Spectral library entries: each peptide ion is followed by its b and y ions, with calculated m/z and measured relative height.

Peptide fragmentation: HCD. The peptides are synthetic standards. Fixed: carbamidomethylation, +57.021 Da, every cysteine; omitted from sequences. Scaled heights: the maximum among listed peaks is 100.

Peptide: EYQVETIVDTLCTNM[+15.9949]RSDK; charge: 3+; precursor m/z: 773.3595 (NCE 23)
147.113	3	y1
293.113	5	b2
421.172	11	b3
520.240	4	b4
621.284	4	y10^2+
649.283	1	b5
678.798	8	y11^2+
728.332	25	y12^2+
784.874	18	y13^2+
835.398	53	y14^2+
899.919	100	y15^2+
949.453	60	y16^2+
1013.483	23	y17^2+

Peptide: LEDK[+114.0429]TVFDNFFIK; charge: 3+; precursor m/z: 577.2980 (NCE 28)
147.113	30	y1
243.134	56	b2
260.197	20	y2
300.653	1	b4^2+
351.177	7	b5^2+
358.161	16	b3
392.205	11	y6^2+
400.711	8	b6^2+
407.265	21	y3
465.740	29	y7^2+
474.245	2	b7^2+
515.274	3	y8^2+
531.759	2	b8^2+
554.334	13	y4
600.299	9	b4
668.377	40	y5
686.867	3	y10^2+
701.346	34	b5
744.380	7	y11^2+
783.404	91	y6
792.391	3	b12^2+
800.415	43	b6
930.472	100	y7
947.483	2	b7
1029.540	9	y8
1130.588	8	y9

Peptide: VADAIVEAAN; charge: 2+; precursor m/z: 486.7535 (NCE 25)
133.061	100	y1
171.113	10	b2
204.098	17	y2
275.135	7	y3
286.140	5	b3
357.177	12	b4
404.178	11	y4
470.261	16	b5
503.246	9	y5
569.329	7	b6
698.372	8	b7
769.409	11	b8
840.446	6	b9

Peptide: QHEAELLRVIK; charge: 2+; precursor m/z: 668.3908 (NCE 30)
147.113	44	y1
260.197	13	y2
266.125	28	b2
359.265	8	y3
395.167	17	b3
515.366	14	y4
535.832	6	y9^2+
538.796	14	b9^2+
595.338	58	b10^2+
604.362	62	y10^2+
628.450	18	y5
741.535	33	y6
870.577	30	y7
941.614	73	y8
1070.657	100	y9

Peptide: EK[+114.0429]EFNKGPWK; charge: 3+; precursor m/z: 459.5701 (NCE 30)
147.113	41	y1
215.626	4	y3^2+
244.137	11	y4^2+
308.184	10	y5^2+
333.192	14	y2
365.206	10	y6^2+
372.188	8	b2
430.245	32	y3
438.740	22	y7^2+
487.266	100	y4
501.230	5	b3
503.261	21	y8^2+
615.361	24	y5
624.330	7	y9^2+
729.404	16	y6
762.342	3	b5
876.473	11	y7
1005.515	11	y8

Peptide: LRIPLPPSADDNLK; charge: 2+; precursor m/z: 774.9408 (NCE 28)
147.113	32	y1
260.197	15	y2
270.192	9	b2
374.240	25	y3
383.277	16	b3
478.738	6	y9^2+
489.267	28	y4
593.413	100	b5
645.346	21	b12^2+
690.466	16	b6
701.888	24	b13^2+
718.399	6	y13^2+
859.416	15	y8
945.588	6	b9
956.468	72	y9
1060.615	26	b10
1166.605	18	y11
1175.642	34	b11
1279.689	8	y12
1289.685	18	b12
1402.769	24	b13

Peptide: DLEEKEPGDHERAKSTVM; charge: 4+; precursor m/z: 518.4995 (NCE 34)
150.058	90	y1
229.118	51	b2
249.127	13	y2
353.519	1	y9^3+
358.161	11	b3
396.723	2	y7^2+
443.219	25	y12^3+
461.245	2	y8^2+
487.203	6	b4
528.931	13	y14^3+
529.774	32	y9^2+
571.946	11	y15^3+
587.288	7	y10^2+
608.290	7	b16^3+
614.960	30	y16^3+
615.298	29	b5
615.798	16	y11^2+
641.313	14	b17^3+
652.655	3	y17^3+
664.325	100	y12^2+
728.846	11	y13^2+
744.341	11	b6
792.440	2	y7
792.894	8	y14^2+

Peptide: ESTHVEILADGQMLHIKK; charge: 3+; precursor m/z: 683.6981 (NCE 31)
147.113	57	y1
217.082	11	b2
263.179	4	y4^2+
275.208	43	y2
385.241	7	y6^2+
388.292	21	y3
398.695	9	b7^2+
455.188	21	b4
477.781	48	y8^2+
525.351	43	y4
535.295	18	y9^2+
548.269	7	b10^2+
554.257	30	b5
570.813	18	y10^2+
627.355	12	y11^2+
638.435	34	y5
640.810	7	b12^2+
683.299	50	b6
683.897	100	y12^2+
748.419	14	y13^2+
769.475	43	y6
796.384	95	b7
797.953	20	y14^2+
831.401	11	b15^2+
866.482	21	y15^2+
897.534	7	y7
909.468	38	b8
954.555	30	y8
980.505	14	b9
1069.582	41	y9
1095.532	9	b10
1140.619	38	y10
1253.703	11	y11
1280.612	7	b12

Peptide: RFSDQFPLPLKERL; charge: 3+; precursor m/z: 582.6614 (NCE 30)
288.203	3	y2
317.651	6	b5^2+
378.242	46	y6^2+
391.185	10	b6^2+
417.246	3	y3
434.784	1	y7^2+
439.711	14	b7^2+
483.311	10	y8^2+
496.253	1	b8^2+
506.236	13	b4
545.341	9	y4
556.845	2	y9^2+
620.874	1	y10^2+
634.294	54	b5
658.425	8	y5
755.477	100	y6
781.363	71	b6
868.561	8	y7
965.614	20	y8
991.500	13	b8